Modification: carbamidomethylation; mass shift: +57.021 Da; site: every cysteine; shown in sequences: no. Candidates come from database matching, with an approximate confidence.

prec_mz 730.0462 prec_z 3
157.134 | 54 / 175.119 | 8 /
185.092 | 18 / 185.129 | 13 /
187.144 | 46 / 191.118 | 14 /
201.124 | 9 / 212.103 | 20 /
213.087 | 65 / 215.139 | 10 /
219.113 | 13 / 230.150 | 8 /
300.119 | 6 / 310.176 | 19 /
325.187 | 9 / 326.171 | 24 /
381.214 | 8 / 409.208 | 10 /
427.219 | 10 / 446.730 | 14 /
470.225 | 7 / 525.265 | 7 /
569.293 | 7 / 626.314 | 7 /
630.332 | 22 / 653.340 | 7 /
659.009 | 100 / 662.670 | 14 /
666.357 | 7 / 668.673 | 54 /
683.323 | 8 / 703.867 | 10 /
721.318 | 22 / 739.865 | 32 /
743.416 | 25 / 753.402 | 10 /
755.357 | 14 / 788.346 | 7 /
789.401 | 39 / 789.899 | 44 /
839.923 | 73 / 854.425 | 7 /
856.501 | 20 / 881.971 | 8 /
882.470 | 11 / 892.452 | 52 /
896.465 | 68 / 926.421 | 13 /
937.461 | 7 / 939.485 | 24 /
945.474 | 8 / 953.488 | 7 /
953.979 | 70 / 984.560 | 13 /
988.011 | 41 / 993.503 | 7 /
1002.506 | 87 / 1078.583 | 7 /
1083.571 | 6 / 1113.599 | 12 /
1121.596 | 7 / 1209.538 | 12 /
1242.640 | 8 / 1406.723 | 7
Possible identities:
1. AIPN(+0.98)LTVIRPADGNETSGAYK: 90%
Chemical formula: C95H154N26O33
Calculated mass: 2187.1172 Da
Bond coverage: 14 of 20
Protein: Transketolase (tktA, P73282)
Peak assignments: 1002.51 is y19^2+ | 839.92 is y16^2+ | 953.98 is y18^2+ | 896.47 is y17^2+ | 668.67 is y19^3+ | 157.13 is a2 | 789.90 is y15^2+ iso1 | 789.40 is y15^2+ | 739.87 is y14^2+ | 326.17 is int(IPN(+0.98)) | 310.18 is y2 | 755.36 is y7 | 185.13 is b2 | 926.42 is y9 | 1209.54 is y12 | 427.22 is int(PN(+0.98)LT) | 683.32 is y13^2+ | 945.47 is y18-17^2+ | 381.21 is y3 | 626.31 is y6 | 525.27 is y5 | 993.50 is y19-18^2+

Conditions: Species sampled: Synechocystis sp. PCC 6803 substr. GT-I. Conditions of this sample: strain: PCC 6803 substrain GT-I; material: cells; medium: BG-11; setting: turbidostat photobioreactor, artificial day-night light regime, 7% CO2. The sample was digested using trypsin. These are HCD spectra acquired on Q Exactive HF.